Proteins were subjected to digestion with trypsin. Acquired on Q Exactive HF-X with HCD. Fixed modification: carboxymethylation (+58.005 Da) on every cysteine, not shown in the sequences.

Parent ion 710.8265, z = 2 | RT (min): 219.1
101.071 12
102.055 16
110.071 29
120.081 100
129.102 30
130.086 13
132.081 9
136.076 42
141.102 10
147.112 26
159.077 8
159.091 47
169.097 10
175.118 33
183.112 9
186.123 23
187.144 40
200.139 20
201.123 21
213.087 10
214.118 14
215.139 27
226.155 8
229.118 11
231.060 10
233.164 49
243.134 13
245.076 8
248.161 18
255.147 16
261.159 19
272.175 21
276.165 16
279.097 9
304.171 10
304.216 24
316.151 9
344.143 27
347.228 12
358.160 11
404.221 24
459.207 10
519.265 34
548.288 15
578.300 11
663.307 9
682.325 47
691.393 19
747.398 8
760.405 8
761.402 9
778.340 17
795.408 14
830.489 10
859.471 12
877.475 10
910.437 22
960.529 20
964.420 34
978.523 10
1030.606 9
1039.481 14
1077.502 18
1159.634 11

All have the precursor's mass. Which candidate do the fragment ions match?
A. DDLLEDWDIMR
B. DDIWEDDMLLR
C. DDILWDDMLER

C; DDILWDDMLER. Looking at matched b and y ions, we get 5 for A, 4 for B and 8 for C.

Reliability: 99%
Assigned peaks: {"159.09": "W immonium", "964.42": "y(7)", "175.12": "y(1)", "344.14": "b(3)", "1077.50": "y(8)", "778.34": "y(6)", "102.06": "E immonium", "548.29": "y(4)", "231.06": "b(2)", "316.15": "a(3)", "663.31": "y(5)"}